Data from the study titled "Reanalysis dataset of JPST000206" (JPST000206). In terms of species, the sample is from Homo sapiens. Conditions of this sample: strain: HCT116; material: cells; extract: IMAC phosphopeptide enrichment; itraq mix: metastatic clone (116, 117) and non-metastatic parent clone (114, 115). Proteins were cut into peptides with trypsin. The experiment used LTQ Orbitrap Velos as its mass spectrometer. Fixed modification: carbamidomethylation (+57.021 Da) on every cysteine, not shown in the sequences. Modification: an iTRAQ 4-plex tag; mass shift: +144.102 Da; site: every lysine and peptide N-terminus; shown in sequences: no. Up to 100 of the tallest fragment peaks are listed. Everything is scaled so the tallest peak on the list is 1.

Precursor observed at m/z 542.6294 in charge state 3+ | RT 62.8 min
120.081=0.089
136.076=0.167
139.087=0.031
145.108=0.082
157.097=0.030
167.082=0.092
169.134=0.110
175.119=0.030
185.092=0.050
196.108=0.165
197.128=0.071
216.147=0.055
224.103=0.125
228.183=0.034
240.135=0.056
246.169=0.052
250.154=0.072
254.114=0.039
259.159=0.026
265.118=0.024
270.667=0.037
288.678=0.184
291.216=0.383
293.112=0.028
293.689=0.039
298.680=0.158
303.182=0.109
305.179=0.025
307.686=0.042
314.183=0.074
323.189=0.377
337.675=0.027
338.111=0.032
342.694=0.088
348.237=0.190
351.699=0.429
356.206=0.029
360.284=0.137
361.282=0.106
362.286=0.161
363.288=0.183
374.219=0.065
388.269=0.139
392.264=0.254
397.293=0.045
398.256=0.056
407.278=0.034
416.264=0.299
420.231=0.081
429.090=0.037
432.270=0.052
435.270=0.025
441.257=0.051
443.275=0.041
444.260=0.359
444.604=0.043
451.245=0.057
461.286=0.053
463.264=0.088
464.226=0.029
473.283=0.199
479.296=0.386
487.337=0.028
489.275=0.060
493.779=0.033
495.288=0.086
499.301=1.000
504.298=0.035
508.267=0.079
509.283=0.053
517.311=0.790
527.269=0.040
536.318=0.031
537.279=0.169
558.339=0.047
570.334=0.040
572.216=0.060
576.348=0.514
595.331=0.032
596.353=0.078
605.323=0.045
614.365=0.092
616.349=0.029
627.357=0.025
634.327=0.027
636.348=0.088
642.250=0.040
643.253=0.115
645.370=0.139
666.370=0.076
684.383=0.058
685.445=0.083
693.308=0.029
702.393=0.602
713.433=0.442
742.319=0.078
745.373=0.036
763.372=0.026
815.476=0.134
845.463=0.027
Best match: ASITPVLGS[Phospho]PSTK (99%)
Mods: phosphorylation on S9; Elemental formula: C63[13C]6H121N16[15N]2O24P; Calculated monoisotopic mass: 1624.8681 Da; Intensity explained: 58%; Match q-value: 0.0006; From protein: Protein FAM13B (FAM13B, Q9NYF5); Organism: Homo sapiens
Assigned peaks:
b4-18 499.301
b4 517.311
y6-98 702.393
y4 576.348
b6 713.433
y6-98^2 351.699
y3 479.296
y1 291.216
y5-98^2 323.189
b3 416.264
y2 392.264
y4^2 288.678
y5-98 645.370
a3 388.269
y7-98 815.476
PV-28 internal 169.134
b2 303.182
PS-18 internal 167.082
b5 614.365
b5-18 596.353
PV internal 197.128
b3-18 398.256
b1 216.147
y3-18 461.286
PS internal 185.092
y4-18 558.339
LGS[Phospho] internal 338.111
PS-28 internal 157.097